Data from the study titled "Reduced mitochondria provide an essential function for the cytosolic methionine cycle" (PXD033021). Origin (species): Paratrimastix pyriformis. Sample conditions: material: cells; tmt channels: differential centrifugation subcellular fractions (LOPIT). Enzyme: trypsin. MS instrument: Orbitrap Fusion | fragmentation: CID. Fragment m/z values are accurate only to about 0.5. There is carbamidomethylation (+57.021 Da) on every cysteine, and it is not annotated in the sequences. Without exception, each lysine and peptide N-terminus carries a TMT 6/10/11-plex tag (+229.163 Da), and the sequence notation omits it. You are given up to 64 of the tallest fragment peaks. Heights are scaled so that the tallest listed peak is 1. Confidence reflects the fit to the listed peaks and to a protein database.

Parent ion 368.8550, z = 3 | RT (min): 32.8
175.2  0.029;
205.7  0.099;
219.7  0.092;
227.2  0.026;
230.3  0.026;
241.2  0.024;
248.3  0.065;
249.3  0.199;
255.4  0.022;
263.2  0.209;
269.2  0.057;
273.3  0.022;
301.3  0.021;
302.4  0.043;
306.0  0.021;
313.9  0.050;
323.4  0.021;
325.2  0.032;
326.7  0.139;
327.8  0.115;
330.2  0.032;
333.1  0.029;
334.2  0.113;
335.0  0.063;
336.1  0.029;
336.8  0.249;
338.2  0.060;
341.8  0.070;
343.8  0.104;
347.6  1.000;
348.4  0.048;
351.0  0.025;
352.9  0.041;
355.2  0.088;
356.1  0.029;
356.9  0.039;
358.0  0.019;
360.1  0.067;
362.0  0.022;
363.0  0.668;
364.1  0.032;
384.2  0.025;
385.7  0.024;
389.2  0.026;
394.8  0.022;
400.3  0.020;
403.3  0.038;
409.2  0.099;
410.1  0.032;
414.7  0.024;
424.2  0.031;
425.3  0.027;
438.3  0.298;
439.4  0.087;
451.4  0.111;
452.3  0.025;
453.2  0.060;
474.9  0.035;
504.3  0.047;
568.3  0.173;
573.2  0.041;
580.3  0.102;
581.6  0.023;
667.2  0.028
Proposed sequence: AHVDM[Oxidation]MR (0.85); or AHVDMM[Oxidation]R (0.10)
Formula: C42[13C]4H78N13[15N]O13S2
Theoretical neutral mass: 1103.5419 Da
Precursor error: +1.2 ppm
Cleavages seen: 5 of 6
Protein: Ubiquitin-like domain-containing protein (PAPYR_9788, A0ABQ8U7K2)
Species: Paratrimastix pyriformis
Residues whose order the peaks leave open: M5-M6
Peak annotations for the leading candidate: y1 (175.2) | y3 (453.2) | y4 (568.3) | y5 (667.2) | y5^2 (334.2) | b1 (301.3) | b2 (438.3) | b2^2 (219.7) | b4^2 (326.7) | p-H2O^3 (363.0) | b2 M+1 (439.4)